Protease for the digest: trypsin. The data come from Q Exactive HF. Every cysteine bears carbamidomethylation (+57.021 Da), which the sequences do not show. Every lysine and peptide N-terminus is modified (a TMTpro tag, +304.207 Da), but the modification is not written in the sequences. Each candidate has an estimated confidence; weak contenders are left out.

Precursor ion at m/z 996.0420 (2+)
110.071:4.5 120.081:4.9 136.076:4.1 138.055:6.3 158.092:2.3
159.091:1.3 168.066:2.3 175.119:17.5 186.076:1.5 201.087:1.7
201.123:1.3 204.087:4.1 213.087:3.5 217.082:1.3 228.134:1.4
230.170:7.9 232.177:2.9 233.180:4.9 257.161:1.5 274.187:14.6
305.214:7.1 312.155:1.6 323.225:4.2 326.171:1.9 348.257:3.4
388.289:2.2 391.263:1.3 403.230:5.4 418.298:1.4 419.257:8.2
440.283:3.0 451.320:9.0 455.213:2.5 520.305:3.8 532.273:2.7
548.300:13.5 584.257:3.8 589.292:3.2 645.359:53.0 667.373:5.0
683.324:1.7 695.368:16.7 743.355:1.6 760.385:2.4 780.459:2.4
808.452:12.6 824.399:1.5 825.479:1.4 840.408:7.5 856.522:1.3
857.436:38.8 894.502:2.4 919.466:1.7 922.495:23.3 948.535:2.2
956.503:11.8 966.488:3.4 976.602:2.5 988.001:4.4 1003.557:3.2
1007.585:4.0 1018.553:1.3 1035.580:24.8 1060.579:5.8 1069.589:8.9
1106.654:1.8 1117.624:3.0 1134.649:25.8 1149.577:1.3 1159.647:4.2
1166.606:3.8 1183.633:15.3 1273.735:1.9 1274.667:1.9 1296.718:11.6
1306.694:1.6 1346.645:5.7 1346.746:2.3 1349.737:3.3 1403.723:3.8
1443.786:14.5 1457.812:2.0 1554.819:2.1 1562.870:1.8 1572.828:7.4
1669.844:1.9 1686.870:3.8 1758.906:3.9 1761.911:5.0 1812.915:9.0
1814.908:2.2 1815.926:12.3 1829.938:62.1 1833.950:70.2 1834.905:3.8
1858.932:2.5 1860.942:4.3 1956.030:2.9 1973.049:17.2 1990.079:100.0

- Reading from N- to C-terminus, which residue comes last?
  Arginine, written R.

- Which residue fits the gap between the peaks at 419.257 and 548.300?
  gap=129.043; residue=glutamate (E); residue mass=129.043

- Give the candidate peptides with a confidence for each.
  NEFLNLVPDIEEVR (confidence 99%)

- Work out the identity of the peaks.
  120.081: F immonium | 158.092: y1-NH3 | 175.119: y1 | 213.087: internal PD | 228.134: internal LN | 257.161: y2-NH3 | 274.187: y2 | 305.214: whole tag | 312.155: internal VPD | 326.171: internal PDI | 391.263: a1 | 403.230: y3 | 419.257: b1 | 455.213: internal PDIE | 520.305: a2 | 532.273: y4 | 548.300: b2 | 584.257: internal PDIEE | 645.359: y5 | 667.373: a3 | 683.324: internal PDIEEV | 695.368: b3 | 743.355: y6-NH3 | 760.385: y6 | 780.459: a4 | 808.452: b4 | 840.408: y7-NH3 | 857.436: y7 | 894.502: a5 | 922.495: b5 | 956.503: y8 | 1007.585: a6 | 1018.553: b6-NH3 | 1035.580: b6 | 1069.589: y9 | 1106.654: a7 | 1117.624: b7-NH3 | 1134.649: b7 | 1166.606: y10-NH3 | 1183.633: y10 | 1296.718: y11 | 1443.786: y12 | 1554.819: y13-H2O | 1572.828: y13

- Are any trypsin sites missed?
  Count: 0.

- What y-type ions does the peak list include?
  y1, y2, y3, y4, y5, y6, y7, y8, y9, y10, y11, y12 and y13.